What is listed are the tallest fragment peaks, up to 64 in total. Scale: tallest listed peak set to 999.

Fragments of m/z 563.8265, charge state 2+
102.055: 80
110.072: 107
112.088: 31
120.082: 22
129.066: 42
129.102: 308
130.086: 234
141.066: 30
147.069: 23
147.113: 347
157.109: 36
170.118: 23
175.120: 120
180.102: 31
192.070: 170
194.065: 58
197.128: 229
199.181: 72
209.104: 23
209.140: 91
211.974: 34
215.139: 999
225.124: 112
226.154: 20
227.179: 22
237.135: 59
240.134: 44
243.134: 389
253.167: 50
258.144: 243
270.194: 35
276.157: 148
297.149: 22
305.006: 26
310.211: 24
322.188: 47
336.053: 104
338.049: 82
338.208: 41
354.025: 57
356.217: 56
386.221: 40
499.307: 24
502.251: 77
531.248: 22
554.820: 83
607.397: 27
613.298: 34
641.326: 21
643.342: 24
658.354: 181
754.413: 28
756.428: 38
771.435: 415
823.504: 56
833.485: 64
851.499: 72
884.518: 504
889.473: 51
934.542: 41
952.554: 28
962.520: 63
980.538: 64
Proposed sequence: ELIIRPEEK (99%)
Modifications: none | Formula: C50H87N13O16 | Calculated monoisotopic mass: 1125.6394 Da | Precursor mass error: -0.8 ppm | Observed mass: 1125.638 Da | Order not shown by the fragments: P6-E7
Annotated peaks: 102.055 -> a(1)+, 112.088 -> Imm-R-NH3, 129.102 -> y(1)-H2O+, 130.086 -> y(1)-NH3+, 147.113 -> y(1)+, 215.139 -> a(2)+, 225.124 -> b(2)-H2O+, 243.134 -> b(2)+, 258.144 -> y(2)-H2O+, 270.194 -> int. IR, 276.157 -> y(2)+, 338.208 -> b(3)-H2O+, 356.217 -> b(3)+, 386.221 -> y(6)++, 499.307 -> y(8)++, 502.251 -> y(4)+, 554.820 -> precursor-H2O++, 607.397 -> b(5)-H2O+, 641.326 -> y(5)-NH3+, 658.354 -> y(5)+, 754.413 -> y(6)-NH3+, 771.435 -> y(6)+, 823.504 -> a(7)+, 833.485 -> b(7)-H2O+, 851.499 -> b(7)+, 884.518 -> y(7)+, 980.538 -> b(8)+

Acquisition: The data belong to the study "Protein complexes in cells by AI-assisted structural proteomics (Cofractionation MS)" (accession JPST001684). This one is from Bacillus subtilis subsp. subtilis str. 168. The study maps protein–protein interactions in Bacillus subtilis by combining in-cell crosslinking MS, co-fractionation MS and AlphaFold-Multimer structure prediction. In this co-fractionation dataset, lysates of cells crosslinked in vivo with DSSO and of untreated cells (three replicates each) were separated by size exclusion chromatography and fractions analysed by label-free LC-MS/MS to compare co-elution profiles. Proteolytic enzyme: trypsin. Mass spectrometer used: Q Exactive.